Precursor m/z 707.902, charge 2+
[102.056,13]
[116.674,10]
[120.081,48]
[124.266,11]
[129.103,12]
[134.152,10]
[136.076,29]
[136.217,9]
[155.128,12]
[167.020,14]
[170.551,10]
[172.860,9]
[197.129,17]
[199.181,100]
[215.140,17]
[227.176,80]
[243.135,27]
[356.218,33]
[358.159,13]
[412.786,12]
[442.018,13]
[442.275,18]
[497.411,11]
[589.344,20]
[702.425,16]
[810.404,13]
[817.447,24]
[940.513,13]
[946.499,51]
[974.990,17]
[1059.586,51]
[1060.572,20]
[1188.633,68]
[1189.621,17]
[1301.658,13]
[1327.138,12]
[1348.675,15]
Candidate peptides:
1. ILEIEDLFSSLK[Label:13C(6)15N(2)] (99%)
Modified residues: a heavy SILAC label on K12
Matched intensity: 69%
Bond coverage: 9 of 11
Protein: Protein PALS1 (PALS1, Q8N3R9)
Taxon: Homo sapiens
Order not shown by the fragments: S10-L11
What each peak is:
  155.128 y1
  442.275 y4
  589.344 y5
  702.425 y6
  817.447 y7
  946.499 y8
  1059.586 y9
  1188.633 y10
  227.176 b2
  356.218 b3
  1060.572 b9
  199.181 a2
  215.140 int LE-28
  243.135 int LE
  358.159 int IED
  102.056 imm E
  120.081 imm F

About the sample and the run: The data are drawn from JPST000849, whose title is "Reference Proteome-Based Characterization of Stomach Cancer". The sample under study is from Homo sapiens. Recorded for this sample: strain: SNU-16; material: cells; health: stomach cancer; fraction: fraction 6. Proteolytic enzyme: trypsin. Recorded with HCD fragmentation (instrument: Q Exactive).